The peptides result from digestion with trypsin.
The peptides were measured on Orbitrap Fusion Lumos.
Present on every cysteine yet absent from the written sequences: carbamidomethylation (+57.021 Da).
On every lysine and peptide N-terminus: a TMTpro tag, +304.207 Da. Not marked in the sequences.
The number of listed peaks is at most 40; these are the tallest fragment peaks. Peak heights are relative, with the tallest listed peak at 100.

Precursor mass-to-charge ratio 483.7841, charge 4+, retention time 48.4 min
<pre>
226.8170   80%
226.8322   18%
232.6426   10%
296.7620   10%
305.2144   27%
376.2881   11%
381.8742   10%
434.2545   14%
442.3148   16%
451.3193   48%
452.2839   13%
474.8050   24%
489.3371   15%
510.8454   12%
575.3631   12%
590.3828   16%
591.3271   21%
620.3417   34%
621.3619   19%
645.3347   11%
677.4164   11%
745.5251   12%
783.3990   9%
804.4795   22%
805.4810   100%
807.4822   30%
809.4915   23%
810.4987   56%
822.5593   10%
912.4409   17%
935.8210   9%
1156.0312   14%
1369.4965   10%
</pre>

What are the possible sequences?
EWYEHKK [high, 99%]

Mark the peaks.
- intact tag, 305.21
- b(1), 434.25
- y(2)^2, 442.31
- y(1), 451.32
- y(3)^2, 510.85
- y(4)^2, 575.36
- b(2), 620.34
- b(3), 783.40
- b(4), 912.44

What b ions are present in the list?
b1, b2, b3 and b4.